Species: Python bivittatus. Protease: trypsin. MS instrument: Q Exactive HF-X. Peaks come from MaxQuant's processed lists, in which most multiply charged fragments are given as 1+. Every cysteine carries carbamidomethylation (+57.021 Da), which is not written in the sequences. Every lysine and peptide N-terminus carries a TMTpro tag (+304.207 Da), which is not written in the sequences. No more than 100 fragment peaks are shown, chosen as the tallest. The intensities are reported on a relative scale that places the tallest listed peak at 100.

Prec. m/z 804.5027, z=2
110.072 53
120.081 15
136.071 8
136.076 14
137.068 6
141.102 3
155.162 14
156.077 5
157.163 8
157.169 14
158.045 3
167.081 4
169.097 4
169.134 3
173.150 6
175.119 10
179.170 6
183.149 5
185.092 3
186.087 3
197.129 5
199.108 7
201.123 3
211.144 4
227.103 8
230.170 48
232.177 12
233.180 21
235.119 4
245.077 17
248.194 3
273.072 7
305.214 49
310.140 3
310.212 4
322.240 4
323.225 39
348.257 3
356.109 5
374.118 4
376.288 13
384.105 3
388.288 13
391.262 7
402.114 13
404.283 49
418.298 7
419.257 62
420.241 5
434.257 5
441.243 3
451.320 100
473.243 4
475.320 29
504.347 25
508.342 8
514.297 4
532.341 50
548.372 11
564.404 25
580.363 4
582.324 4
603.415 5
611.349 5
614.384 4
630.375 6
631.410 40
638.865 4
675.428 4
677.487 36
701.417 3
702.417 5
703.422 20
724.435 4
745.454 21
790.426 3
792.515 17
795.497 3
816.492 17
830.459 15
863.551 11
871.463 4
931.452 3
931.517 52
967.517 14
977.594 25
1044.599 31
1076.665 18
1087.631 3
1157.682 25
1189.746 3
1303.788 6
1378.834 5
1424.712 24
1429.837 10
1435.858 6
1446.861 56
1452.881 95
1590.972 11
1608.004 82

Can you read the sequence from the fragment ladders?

Taking the precursor at m/z 804.5027 with its charge of 2+, we get a neutral mass of 1606.991 Da.

y series, C-terminal residue first, counted from water plus a proton (19.018):
y1 451.320: +432.302 = K(+304.21)
y2 564.404: +113.084 = L/I
y3 677.487: +113.083 = L/I
y4 792.515: +115.028 = D
y5 863.551: +71.036 = A
y6 977.594: +114.043 = N
y7 1076.665: +99.071 = V
y8 1189.746: +113.081 = L/I
End of the y ladder to MH+: 418.25 = N with the terminal +304.21

For the b series, read from the N-terminus and start from a proton (1.007):
b1 419.257: +418.250 = N with the terminal +304.21
b2 532.341: +113.084 = L/I
b3 631.410: +99.069 = V
b4 745.454: +114.044 = N
b5 816.492: +71.038 = A
b6 931.517: +115.025 = D
b7 1044.599: +113.082 = L/I
b8 1157.682: +113.083 = L/I
(MH+ - H2O) less the final b ion: 432.31 = K(+304.21)

Answer: the peptide is NIVNADLLK, with calculated mass 1606.990 Da. These steps cannot tell L from I.

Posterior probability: 0.99
Peak identities:
| m/z | ion |
|---|---|
| 451.320 | y1 |
| 564.404 | y2 |
| 677.487 | y3 |
| 792.515 | y4 |
| 863.551 | y5 |
| 977.594 | y6 |
| 1076.665 | y7 |
| 1189.746 | y8 |
| 419.257 | b1 |
| 532.341 | b2 |
| 631.410 | b3 |
| 745.454 | b4 |
| 816.492 | b5 |
| 931.517 | b6 |
| 1044.599 | b7 |
| 1157.682 | b8 |
| 614.384 | b3-17 |
| 391.262 | a1 |
| 504.347 | a2 |
| 603.415 | a3 |
| 795.497 | prec-18(2+) |
| 1608.004 | prec |
| 305.214 | whole tag |